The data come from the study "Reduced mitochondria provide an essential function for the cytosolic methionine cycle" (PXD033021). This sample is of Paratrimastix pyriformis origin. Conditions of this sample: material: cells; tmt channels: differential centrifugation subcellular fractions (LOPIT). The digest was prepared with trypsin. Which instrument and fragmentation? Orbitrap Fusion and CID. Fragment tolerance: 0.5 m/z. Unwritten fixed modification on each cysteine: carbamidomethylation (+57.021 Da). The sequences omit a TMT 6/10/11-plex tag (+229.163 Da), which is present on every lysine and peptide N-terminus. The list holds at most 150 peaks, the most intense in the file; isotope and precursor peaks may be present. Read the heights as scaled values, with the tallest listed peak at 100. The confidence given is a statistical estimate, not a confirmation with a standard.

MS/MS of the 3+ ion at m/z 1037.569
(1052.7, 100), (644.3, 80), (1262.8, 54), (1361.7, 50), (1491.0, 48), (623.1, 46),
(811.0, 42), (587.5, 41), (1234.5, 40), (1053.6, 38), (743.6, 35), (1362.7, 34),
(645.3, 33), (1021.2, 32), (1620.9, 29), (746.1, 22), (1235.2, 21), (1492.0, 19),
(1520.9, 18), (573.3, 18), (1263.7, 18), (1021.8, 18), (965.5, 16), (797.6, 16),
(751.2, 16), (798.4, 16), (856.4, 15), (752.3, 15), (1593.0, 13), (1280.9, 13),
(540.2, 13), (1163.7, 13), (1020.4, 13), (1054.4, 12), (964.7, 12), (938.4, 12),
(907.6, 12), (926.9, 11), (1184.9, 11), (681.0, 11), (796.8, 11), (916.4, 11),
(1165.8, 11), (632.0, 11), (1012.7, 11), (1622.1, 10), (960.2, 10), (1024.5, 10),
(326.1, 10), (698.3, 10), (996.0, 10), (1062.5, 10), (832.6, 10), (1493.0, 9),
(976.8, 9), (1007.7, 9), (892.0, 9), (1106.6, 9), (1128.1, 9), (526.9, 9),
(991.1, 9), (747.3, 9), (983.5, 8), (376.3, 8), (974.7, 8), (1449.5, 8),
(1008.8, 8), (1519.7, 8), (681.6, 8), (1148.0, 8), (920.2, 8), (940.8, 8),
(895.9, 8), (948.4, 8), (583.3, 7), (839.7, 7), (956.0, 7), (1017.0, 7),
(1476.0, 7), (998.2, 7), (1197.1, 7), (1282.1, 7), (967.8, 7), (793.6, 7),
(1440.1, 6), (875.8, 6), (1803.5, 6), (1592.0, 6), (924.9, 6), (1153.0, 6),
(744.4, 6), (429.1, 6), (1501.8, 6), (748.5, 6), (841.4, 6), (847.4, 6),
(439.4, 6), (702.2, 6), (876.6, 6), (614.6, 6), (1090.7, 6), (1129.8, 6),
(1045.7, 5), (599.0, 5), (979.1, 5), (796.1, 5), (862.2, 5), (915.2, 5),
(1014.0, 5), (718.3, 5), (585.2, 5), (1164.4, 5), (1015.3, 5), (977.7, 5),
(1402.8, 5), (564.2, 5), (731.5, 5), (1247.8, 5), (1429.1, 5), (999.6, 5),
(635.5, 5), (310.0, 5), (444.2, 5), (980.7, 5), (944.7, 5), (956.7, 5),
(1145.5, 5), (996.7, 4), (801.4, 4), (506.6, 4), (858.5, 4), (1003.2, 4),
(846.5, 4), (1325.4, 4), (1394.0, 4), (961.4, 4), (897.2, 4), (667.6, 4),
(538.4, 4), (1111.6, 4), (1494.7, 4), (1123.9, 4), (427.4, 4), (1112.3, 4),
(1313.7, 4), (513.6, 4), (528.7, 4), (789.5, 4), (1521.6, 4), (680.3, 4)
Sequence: VDESADSETVVSATPLDIPVIVGPNK (confidence 0.99)
Mods: only the fixed ones | Molecular formula: C131[13C]8H230N30[15N]2O47 | Theoretical neutral mass: 3109.6800 Da | Bond coverage: 17 of 25 | Protein match: Dolichyl-diphosphooligosaccharide--protein glycosyltransferase 48 kDa subunit (PAPYR_4005, A0ABQ8UM99) | Species: Paratrimastix pyriformis | Precursor neutral mass: 3109.685 Da
Annotation: 376.3: y1, 587.5: y3, 644.3: y4, 743.6: y5, 1052.7: y8, 526.9: y8++, 1165.8: y9, 1280.9: y10, 1394.0: y11, 1491.0: y12, 746.1: y12++, 1592.0: y13, 796.8: y13++, 875.8: y15++, 974.7: y17++, 573.3: b3, 731.5: b5, 846.5: b6, 1062.5: b8, 1163.7: b9, 1361.7: b11, 1620.9: b14, 811.0: b14++, 1128.1: b20++, 1184.9: b21++, 1234.5: b22++, 1501.8: b13-H2O, 964.7: b17-H2O++, 1021.2: b18-H2O++, 632.0: b10++ or y10-H2O++, 1262.8: b23++ or b10, 645.3: y4 isotope, 1053.6: y8 isotope, 1282.1: y10 isotope, 1362.7: b11 isotope, 1492.0: y12 isotope